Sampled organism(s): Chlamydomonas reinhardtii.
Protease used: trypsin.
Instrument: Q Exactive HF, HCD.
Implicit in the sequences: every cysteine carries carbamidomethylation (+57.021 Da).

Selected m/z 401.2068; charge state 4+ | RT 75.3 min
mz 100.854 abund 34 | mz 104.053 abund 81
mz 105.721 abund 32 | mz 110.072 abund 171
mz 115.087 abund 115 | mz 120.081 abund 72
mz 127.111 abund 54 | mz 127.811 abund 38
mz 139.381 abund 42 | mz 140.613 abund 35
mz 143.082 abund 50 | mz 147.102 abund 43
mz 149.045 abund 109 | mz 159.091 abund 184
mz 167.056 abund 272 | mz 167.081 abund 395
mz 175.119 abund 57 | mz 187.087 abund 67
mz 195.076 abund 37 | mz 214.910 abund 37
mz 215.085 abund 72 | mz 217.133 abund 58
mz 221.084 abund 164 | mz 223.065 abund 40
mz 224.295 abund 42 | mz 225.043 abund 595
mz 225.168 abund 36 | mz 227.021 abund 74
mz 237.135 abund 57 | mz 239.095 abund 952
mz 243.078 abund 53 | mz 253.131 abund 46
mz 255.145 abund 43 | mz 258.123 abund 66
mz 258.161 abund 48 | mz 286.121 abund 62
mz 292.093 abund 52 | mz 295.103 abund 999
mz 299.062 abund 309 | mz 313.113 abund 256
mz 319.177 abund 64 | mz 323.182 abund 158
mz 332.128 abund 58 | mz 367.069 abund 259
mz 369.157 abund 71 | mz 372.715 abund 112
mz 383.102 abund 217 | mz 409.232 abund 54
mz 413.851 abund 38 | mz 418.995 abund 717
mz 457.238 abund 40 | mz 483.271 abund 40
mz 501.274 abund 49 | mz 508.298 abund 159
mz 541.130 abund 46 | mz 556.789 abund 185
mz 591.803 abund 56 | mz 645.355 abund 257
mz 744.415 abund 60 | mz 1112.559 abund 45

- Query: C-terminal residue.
  H, histidine.

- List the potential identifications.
  EMAAPTAWVHVRPH
Probability correct: 0.99

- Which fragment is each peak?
  104.05 (immonium M), 110.07 (immonium H), 159.09 (immonium W), 243.08 (b2-H2O+), 253.13 (y2+), 323.18 (y5++), 332.13 (b3+), 372.72 (y6++), 409.23 (y3+), 457.24 (y7-NH3++), 501.27 (y8++), 508.30 (y4+), 591.80 (y10-NH3++), 645.36 (y5+)